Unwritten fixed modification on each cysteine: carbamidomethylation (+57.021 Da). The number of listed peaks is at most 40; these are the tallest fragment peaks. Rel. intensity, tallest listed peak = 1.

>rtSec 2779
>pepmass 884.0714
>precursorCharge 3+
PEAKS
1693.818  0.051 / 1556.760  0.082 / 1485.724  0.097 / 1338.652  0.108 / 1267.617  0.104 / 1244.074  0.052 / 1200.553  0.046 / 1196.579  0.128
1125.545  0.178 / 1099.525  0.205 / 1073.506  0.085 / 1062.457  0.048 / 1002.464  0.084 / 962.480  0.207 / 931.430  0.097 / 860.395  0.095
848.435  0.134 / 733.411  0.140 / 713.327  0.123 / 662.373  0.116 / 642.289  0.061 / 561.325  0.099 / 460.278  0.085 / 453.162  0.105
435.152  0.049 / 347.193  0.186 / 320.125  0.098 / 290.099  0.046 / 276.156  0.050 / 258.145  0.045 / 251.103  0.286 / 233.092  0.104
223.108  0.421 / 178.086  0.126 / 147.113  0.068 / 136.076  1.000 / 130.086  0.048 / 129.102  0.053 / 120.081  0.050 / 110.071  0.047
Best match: no peptide assigned

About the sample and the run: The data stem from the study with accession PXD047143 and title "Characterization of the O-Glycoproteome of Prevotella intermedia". The biological source of the sample is Prevotella intermedia ATCC 25611 = DSM 20706. The protease here was trypsin. The experiment used Orbitrap Fusion Lumos as its mass spectrometer.